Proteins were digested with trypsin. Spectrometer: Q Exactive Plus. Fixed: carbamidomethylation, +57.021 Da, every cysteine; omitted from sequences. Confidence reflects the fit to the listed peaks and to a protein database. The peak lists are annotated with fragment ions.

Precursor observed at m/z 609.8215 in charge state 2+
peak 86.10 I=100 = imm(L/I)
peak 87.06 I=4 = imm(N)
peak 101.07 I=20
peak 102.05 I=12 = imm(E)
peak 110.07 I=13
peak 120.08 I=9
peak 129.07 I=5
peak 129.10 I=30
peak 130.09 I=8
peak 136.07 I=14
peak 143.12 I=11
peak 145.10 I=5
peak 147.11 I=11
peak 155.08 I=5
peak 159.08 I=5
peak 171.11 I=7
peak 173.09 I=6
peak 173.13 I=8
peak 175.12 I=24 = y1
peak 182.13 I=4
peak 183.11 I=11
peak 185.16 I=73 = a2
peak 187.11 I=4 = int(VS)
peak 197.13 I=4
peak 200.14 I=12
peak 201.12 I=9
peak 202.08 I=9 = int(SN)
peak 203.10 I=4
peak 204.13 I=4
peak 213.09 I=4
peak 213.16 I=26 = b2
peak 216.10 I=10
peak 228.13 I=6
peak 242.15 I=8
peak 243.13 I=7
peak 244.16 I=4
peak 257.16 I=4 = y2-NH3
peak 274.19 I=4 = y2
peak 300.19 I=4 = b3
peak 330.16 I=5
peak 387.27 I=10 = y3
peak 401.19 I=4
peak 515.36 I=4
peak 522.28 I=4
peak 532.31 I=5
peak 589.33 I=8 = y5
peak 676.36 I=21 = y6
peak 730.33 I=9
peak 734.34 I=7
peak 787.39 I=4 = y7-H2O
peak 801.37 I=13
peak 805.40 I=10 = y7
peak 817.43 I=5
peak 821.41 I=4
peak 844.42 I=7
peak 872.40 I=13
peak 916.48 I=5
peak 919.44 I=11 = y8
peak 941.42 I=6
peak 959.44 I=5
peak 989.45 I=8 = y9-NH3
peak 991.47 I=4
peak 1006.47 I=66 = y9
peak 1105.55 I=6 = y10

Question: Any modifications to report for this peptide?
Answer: No, there is none to report.

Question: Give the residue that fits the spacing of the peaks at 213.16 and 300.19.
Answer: That is a gap of 87.03, so it matches serine (S) (residue mass 87.03).

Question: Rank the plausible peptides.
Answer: IVSNESSDIVR, probability 99%

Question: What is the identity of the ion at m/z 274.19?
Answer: What appears at m/z 274.19 is y2, namely the last 2 residues (VR), charge 1+.

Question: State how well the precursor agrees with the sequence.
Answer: Compared with the calculated m/z (609.8199), the error amounts to +2.7 ppm.

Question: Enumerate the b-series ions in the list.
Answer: b2 and b3.

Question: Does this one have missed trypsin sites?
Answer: Zero.